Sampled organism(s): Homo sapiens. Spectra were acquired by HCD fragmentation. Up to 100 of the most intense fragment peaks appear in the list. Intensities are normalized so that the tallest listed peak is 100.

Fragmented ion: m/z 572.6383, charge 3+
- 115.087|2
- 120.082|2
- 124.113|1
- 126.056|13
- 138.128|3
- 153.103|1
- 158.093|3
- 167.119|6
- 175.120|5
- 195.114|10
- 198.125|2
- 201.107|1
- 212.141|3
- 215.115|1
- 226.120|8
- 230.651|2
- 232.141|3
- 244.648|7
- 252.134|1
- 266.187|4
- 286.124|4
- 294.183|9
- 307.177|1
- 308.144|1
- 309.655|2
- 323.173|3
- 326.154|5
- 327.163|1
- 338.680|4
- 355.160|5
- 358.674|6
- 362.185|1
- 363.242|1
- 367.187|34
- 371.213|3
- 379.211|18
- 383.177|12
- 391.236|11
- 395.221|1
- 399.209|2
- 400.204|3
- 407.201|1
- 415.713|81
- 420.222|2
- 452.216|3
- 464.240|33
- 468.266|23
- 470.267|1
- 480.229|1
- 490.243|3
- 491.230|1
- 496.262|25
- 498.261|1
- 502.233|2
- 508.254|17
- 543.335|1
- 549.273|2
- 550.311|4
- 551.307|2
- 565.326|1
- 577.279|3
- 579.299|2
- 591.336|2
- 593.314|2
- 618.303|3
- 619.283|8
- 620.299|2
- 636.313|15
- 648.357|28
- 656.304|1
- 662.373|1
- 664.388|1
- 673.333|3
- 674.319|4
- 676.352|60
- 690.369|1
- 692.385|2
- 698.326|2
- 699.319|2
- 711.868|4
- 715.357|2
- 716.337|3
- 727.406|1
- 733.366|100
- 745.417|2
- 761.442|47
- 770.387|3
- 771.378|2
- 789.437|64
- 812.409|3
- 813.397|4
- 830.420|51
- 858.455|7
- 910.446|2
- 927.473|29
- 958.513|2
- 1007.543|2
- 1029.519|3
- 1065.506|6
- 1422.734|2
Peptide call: PPVPPMGLPPPQEFGR (99%)
Mods: none | Elemental formula: C80H122N20O20S | Theoretical neutral mass: 1714.8865 Da | Share of listed intensity explained: 85% | Protein: TBC1 domain family member 25 (TBC1D25, Q3MII6) | Location: 598-613 | Species: Homo sapiens | Measured neutral mass: 1714.893 Da | Order taken from the database: P5-G7
Assigned peaks: 733.366 = y6; 415.713 = y7++; 789.437 = b8; 676.352 = b7; 830.420 = y7; 761.442 = a8; 367.187 = y6++; 464.240 = y8++; 927.473 = y8; 648.357 = a7; 496.262 = internal PPMGL; 379.211 = y3; 508.254 = y4; 636.313 = y5; 383.177 = internal PPMG; 391.236 = b4; 195.114 = b2; 294.183 = b3; 226.120 = internal PQ; 619.283 = y5-NH3; 858.455 = prec++; 358.674 = y6-NH3++; 167.119 = a2; 326.154 = internal PPM; 175.120 = y1; 355.160 = internal PQE; 813.397 = y7-NH3; 266.187 = a3; 711.868 = y13++; 286.124 = internal PMG; 452.216 = internal PPQE; 490.243 = y4-H2O; 158.093 = y1-NH3; 716.337 = y6-NH3; 618.303 = y5-H2O; 323.173 = internal PPQ; 232.141 = y2; 812.409 = y7-H2O; 120.082 = imm. F; 1422.734 = y13; 309.655 = y5-H2O++; 593.314 = internal PPMGLP; 579.299 = internal PVPPMG; 399.209 = internal PMGL; 502.233 = internal PQEF; 198.125 = internal PQ-CO; 549.273 = internal PPPQE; 910.446 = y8-NH3; 715.357 = y6-H2O; 215.115 = y2-NH3; 363.242 = a4; 362.185 = y3-NH3; 491.230 = y4-NH3; 656.304 = internal PPQEFG; 407.201 = y7-NH3++